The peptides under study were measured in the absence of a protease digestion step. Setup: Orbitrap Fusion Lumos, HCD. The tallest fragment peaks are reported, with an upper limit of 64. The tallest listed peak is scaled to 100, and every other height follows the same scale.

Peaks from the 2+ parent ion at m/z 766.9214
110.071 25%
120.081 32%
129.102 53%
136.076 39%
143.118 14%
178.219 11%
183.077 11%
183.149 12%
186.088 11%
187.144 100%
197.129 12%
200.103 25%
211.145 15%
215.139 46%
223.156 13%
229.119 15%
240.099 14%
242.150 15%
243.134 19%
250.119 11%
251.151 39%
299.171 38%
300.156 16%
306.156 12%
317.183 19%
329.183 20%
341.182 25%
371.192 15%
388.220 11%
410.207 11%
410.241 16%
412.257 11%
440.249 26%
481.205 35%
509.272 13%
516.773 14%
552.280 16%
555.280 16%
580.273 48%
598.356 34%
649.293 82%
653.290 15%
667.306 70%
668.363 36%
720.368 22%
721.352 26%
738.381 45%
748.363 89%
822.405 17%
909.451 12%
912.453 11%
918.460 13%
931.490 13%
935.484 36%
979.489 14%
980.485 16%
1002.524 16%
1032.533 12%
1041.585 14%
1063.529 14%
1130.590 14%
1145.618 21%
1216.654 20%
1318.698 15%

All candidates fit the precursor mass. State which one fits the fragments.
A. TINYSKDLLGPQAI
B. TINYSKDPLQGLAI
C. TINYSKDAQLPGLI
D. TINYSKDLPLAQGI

D
Matches among the b and y ions: 7 for A, 7 for B, 5 for C and 13 for D.

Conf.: near certain
Fragment annotation:
- y(3), 317.183
- y(4), 388.220
- y(6), 598.356
- y(10), 1041.585
- y(12), 1318.698
- b(2), 215.139
- b(3), 329.183
- b(7), 822.405
- b(8), 935.484
- b(9), 1032.533
- b(9)++, 516.773
- b(10), 1145.618
- b(11), 1216.654
- y(3)-H2O, 299.171
- y(3)-NH3, 300.156
- y(4)-NH3, 371.192
- b(2)-H2O, 197.129
- b(8)-NH3, 918.460
- a(2), 187.144
- PLAQ internal, 410.241
- imm. Y, 136.076